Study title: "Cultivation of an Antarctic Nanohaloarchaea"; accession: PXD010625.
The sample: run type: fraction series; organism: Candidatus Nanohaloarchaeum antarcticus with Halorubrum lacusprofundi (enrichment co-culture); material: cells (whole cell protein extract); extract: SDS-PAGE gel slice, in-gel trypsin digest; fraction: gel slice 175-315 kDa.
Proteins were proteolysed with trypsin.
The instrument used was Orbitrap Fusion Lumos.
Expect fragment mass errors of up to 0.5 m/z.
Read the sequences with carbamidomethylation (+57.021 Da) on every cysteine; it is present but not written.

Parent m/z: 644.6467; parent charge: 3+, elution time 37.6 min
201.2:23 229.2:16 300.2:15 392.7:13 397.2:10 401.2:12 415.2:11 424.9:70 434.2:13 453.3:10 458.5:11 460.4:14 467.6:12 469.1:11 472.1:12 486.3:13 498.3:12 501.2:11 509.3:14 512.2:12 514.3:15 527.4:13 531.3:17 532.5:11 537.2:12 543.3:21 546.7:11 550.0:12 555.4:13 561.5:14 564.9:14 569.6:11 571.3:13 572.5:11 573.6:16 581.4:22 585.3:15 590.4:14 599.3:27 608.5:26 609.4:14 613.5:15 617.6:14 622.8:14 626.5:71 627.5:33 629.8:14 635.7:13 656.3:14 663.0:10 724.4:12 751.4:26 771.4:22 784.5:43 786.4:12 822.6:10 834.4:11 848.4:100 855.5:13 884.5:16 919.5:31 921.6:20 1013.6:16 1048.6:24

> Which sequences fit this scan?
DLAADLGDLEAPGLEM[+15.9949]GTK (98%)

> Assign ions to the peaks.
- y(7), 751.4
- y(8), 848.4
- y(8)^2+, 424.9
- y(9), 919.5
- y(9)^2+, 460.4
- y(10), 1048.6
- b(2), 229.2
- b(3), 300.2
- b(5), 486.3
- b(7), 656.3
- b(8), 771.4
- b(9), 884.5
- b(10), 1013.6
- a(2), 201.2
- a(6), 571.3

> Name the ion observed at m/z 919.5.
m/z: 919.5 | Ion: y(9) | Description: the last 9 residues (APGLEMGTK), charge 1+

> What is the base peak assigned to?
At m/z 848.4: y(8), corresponding to the last 8 residues (PGLEMGTK), charge 1+.